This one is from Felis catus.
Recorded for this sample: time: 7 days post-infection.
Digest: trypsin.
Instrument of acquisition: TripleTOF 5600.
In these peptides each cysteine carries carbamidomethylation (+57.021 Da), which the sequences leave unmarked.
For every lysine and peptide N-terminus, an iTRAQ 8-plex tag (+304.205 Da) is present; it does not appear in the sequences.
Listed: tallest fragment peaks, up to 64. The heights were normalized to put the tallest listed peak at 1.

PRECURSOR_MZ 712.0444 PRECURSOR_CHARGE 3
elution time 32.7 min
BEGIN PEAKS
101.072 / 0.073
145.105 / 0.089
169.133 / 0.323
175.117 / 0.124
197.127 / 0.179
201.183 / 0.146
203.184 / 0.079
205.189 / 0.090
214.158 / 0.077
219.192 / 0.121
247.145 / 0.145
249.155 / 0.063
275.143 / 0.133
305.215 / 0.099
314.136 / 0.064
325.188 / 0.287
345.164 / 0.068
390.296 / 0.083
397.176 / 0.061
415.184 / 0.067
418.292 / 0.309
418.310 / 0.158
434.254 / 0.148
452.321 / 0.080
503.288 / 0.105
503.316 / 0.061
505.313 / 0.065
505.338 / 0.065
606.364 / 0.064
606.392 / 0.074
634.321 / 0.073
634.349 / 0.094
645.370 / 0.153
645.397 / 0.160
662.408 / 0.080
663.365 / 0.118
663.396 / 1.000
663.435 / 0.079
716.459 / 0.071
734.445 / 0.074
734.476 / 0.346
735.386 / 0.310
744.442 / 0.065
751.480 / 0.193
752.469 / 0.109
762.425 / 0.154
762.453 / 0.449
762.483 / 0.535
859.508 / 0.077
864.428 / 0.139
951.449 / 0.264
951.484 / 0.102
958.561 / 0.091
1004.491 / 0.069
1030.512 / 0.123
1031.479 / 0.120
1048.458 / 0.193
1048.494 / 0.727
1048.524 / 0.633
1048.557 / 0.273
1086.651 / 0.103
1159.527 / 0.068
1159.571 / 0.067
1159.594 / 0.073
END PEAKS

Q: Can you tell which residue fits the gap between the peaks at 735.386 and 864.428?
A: The spacing comes out at 129.042. That corresponds to glutamate (E), residue mass 129.043.

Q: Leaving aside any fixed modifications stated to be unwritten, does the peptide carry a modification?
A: None.

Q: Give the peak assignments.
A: 175.117 y1 +R; 503.288 y4 +TLN; 634.321 y5 +M; 735.386 y6 +T; 864.428 y7 +E; 951.449 y8 +S; 1048.524 y9 +P; 418.292 b1 +L; 505.338 b2 +S; 606.364 b3 +T; 663.396 b4 +G; 762.453 b5 +V; 859.508 b6 +P; 1086.651 b8 +VQ; 1030.512 y9-H2O; 1031.479 y9-NH3; 1159.527 y10-NH3; 645.397 b4-H2O; 744.442 b5-H2O; 390.296 a1; 314.136 PSE internal; 325.188 PVQ internal; 101.072 imm Q

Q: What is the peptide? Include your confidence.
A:
1. LSTGVPVQPSETMTLNR (99%)

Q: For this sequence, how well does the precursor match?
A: The calculated value is m/z 712.0542, and the resulting error is -13.7 ppm.